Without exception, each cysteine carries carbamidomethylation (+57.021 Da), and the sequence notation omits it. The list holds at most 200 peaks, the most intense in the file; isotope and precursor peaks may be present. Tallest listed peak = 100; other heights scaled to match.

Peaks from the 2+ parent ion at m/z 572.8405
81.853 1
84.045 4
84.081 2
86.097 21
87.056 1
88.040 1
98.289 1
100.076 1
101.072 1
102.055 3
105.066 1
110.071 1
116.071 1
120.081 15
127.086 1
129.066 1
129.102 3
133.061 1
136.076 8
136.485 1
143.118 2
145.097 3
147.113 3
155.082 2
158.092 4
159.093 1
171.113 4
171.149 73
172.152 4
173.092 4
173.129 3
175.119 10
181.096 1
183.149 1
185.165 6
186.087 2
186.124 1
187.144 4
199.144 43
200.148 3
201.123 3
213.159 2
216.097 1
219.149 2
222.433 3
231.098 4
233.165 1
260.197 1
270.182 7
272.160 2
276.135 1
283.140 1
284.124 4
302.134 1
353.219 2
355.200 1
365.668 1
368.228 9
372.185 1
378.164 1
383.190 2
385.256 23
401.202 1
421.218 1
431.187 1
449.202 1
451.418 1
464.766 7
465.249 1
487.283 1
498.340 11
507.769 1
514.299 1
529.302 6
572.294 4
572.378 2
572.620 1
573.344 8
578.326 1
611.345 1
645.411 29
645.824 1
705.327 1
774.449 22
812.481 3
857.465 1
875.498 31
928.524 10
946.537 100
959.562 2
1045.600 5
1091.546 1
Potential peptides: {"VVATEFLPLR": "high"}
Modified residues: none; Share of listed intensity explained: 81%; Backbone bonds with an ion: 8 of 9; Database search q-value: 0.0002; Neutral mass: 1143.666 Da; Order not shown by the fragments: P8-L9
Peak labels: 175.119 (y1+ +R), 385.256 (y3+ +PL), 498.340 (y4+ +L), 645.411 (y5+ +F), 774.449 (y6+ +E), 875.498 (y7+ +T), 946.537 (y8+ +A), 1045.600 (y9+ +V), 199.144 (b2+ +VV), 270.182 (b3+ +A), 158.092 (y1-NH3+), 368.228 (y3-NH3+), 928.524 (y8-H2O+), 464.766 (y8-H2O++), 514.299 (y9-H2O++), 353.219 (b4-H2O+), 171.149 (a2+), 143.118 (VA-CO internal), 145.097 (AT-CO internal), 155.082 (AT-H2O internal), 171.113 (VA internal), 173.092 (AT internal), 231.098 (TE internal), 272.160 (VAT internal), 284.124 (ATE-H2O internal), 302.134 (ATE internal), 378.164 (TEF internal), 401.202 (VATE internal), 449.202 (ATEF internal), 84.045 (imm E-H2O), 86.097 (imm L/I), 102.055 (imm E), 120.081 (imm F), 172.152 (a2+ M+1), 200.148 (b2+ M+1)

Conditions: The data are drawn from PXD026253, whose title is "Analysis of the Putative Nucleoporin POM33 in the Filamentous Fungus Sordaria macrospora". In terms of species, the sample is from Sordaria macrospora. Conditions of this sample: material: mycelium; medium: biomalt maize medium (BMM), liquid; time: 3 days growth; extract: anti-TagRFP-T pulldown, in-gel tryptic digest. The protein sample was treated with trypsin for digestion. Recorded on Q Exactive HF. Peaks come from MaxQuant's processed lists, in which most multiply charged fragments are given as 1+.